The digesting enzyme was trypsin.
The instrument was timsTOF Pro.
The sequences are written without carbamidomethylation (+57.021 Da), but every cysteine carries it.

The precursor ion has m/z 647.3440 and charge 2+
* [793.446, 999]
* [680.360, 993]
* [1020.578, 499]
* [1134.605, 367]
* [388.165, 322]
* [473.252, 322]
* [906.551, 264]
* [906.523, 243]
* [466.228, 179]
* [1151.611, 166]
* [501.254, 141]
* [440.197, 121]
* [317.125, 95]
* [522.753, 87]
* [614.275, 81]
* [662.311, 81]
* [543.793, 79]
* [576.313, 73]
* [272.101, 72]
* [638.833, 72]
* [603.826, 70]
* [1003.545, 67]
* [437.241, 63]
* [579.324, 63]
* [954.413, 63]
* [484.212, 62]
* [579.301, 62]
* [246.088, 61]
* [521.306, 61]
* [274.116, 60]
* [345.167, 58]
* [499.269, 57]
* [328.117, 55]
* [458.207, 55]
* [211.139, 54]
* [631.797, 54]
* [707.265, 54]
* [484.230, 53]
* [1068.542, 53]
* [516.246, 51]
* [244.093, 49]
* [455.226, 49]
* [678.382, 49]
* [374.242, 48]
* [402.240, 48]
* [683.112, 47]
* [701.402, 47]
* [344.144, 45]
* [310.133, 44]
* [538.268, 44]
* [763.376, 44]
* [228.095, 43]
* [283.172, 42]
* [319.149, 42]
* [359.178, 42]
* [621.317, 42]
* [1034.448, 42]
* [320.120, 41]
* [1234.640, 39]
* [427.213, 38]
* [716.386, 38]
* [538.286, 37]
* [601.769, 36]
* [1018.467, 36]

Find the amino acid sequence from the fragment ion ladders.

Given a precursor m/z of 647.3440 and a charge of 2+, the neutral mass equals 1292.673 Da.

Take water plus a proton (19.018) as the start and read the y series from the C-terminus:
y 466.228: +447.210 = a gap (residues unknown)
y 579.324: +113.096 = L/I
y 680.360: +101.036 = T
y 793.446: +113.086 = L/I
y 906.523: +113.077 = L/I
y 1020.578: +114.055 = N
y 1151.611: +131.033 = M
Last y -> MH+ (whole peptide): 142.07 = perhaps A + A

b series, N-terminal residue first, counted from a proton (1.007):
b 388.165: +387.158 = a gap (residues unknown)
b 501.254: +113.089 = L/I

Combined: (142.07 Da)MNLLTL(447.210 Da). These steps give only the mass of each gap. Leu and Ile weigh the same, so both are written L.

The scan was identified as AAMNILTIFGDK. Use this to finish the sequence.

AA weighs 142.074, for the gap of 142.07.
FGDK weighs 447.212, for the gap of 447.210.
Peptide mass: 1292.680 Da (calculated).

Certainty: 0.99
Identified fragments: 317.13 [internal AMN], 359.18 [internal MNI], 388.17 [b(4)], 466.23 [y(4)], 473.25 [a(5)], 484.23 [b(5)-17], 501.25 [b(5)], 576.31 [y(10)^2], 579.32 [y(5)], 638.83 [precursor-17^2], 680.36 [y(6)], 793.45 [y(7)], 906.52 [y(8)], 1003.55 [y(9)-17], 1020.58 [y(9)], 1134.61 [y(10)-17], 1151.61 [y(10)]